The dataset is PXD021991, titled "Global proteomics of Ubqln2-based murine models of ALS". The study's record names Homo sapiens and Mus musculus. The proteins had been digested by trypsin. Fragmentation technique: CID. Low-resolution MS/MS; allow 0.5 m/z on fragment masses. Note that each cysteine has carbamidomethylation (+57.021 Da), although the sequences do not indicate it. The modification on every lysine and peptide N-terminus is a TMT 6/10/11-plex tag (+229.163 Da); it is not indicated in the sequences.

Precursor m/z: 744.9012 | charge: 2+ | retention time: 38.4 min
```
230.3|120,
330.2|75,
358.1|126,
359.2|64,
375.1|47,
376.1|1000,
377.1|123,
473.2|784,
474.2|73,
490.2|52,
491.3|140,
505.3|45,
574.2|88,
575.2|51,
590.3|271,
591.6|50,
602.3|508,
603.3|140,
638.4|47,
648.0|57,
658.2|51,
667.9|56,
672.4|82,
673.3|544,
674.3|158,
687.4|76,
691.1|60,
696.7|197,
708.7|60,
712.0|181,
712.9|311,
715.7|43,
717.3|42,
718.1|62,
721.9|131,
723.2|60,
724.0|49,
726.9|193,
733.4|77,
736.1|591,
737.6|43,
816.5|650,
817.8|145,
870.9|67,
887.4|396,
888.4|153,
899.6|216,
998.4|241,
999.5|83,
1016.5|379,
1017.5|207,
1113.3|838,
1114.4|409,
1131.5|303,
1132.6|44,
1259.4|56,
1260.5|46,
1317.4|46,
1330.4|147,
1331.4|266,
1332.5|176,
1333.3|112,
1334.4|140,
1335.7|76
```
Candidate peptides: {"QDEAPEVDK": 0.99}
Modified residues: only the fixed ones
Chemical formula: C58[13C]8H107N13[15N]2O23
Monoisotopic mass: 1487.7873 Da
Precursor mass error: +0.3 ppm
Intensity explained: 67%
Protein: Nuclear receptor coactivator 7 (Ncoa7, Q6DFV7)
Observed mass: 1487.788 Da
Stretches of unproven order: P5-E6
Marked peaks:
```
230.3|120 = unassigned,
330.2|75 = a1,
358.1|126 = b1,
359.2|64 = unassigned,
375.1|47 = unassigned,
376.1|1000 = y1,
377.1|123 = y1 13C,
473.2|784 = b2,
474.2|73 = unassigned,
490.2|52 = unassigned,
491.3|140 = y2,
505.3|45 = unassigned,
574.2|88 = a3,
575.2|51 = unassigned,
590.3|271 = y3,
591.6|50 = unassigned,
602.3|508 = b3,
603.3|140 = b3 13C,
638.4|47 = unassigned,
648.0|57 = unassigned,
658.2|51 = unassigned,
667.9|56 = unassigned,
672.4|82 = unassigned,
673.3|544 = b4,
674.3|158 = b4 13C,
687.4|76 = unassigned,
691.1|60 = unassigned,
696.7|197 = unassigned,
708.7|60 = unassigned,
712.0|181 = unassigned,
712.9|311 = unassigned,
715.7|43 = unassigned,
717.3|42 = unassigned,
718.1|62 = unassigned,
721.9|131 = unassigned,
723.2|60 = unassigned,
724.0|49 = unassigned,
726.9|193 = unassigned,
733.4|77 = unassigned,
736.1|591 = p-H2O++,
737.6|43 = unassigned,
816.5|650 = y5,
817.8|145 = unassigned,
870.9|67 = unassigned,
887.4|396 = y6,
888.4|153 = y6 13C,
899.6|216 = unassigned,
998.4|241 = b7,
999.5|83 = unassigned,
1016.5|379 = y7,
1017.5|207 = y7 13C,
1113.3|838 = b8,
1114.4|409 = b8 13C,
1131.5|303 = y8,
1132.6|44 = y8 13C,
1259.4|56 = unassigned,
1260.5|46 = unassigned,
1317.4|46 = unassigned,
1330.4|147 = unassigned,
1331.4|266 = unassigned,
1332.5|176 = unassigned,
1333.3|112 = unassigned,
1334.4|140 = unassigned,
1335.7|76 = unassigned
```